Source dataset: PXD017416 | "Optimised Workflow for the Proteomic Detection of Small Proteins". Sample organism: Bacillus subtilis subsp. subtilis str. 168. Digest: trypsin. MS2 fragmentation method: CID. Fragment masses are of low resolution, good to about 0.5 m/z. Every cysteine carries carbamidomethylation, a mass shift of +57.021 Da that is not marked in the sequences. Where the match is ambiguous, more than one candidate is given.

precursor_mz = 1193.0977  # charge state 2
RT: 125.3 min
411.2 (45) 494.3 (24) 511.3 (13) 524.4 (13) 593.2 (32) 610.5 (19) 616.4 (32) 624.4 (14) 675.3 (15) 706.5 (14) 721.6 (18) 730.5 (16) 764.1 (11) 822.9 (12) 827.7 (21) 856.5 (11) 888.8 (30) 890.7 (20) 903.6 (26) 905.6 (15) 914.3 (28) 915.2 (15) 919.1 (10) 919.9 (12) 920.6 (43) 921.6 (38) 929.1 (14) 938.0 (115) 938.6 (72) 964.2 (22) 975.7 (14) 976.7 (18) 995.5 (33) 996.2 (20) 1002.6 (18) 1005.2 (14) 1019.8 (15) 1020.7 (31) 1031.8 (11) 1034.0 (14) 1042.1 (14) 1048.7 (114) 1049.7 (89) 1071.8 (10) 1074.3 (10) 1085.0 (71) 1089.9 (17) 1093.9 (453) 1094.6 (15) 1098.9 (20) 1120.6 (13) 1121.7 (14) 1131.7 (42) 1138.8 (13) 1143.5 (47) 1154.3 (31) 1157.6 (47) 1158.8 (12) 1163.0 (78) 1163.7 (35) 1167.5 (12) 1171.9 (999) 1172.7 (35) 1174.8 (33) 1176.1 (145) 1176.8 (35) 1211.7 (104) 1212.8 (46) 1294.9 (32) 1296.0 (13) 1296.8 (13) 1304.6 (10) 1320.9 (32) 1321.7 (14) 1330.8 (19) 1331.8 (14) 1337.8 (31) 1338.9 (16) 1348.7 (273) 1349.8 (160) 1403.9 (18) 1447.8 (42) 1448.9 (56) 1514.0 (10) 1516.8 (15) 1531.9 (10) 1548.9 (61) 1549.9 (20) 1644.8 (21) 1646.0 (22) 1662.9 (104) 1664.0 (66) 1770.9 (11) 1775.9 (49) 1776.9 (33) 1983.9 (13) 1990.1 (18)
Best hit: (+43.01)-GVPVDVINTVHYGTCNGAEVLK
Est. probability: 60%
Next best: -
Observed mass: 2384.181 Da
Peaks accounted for: y6 (616.4), y8 (890.7), y10 (1048.7), y11 (1211.7), y12 (1348.7), y13 (1447.8), y14 (1548.9), y15 (1662.9), y16 (1775.9), y17^2+ (938.0), y18^2+ (995.5), y20^2+ (1093.9), b9 (938.6), b11 (1174.8), b12 (1337.8), y15-18 (1644.8), b9-18 (920.6), b10-17 (1020.7), b11-17 (1157.6), b12-17 (1320.9), y10 M+1 (1049.7), b11-17 M+1 (1158.8), y11 M+1 (1212.8), b12-17 M+1 (1321.7), b12 M+1 (1338.9), y12 M+1 (1349.8), y14 M+1 (1549.9), y15 M+1 (1664.0), y16 M+1 (1776.9)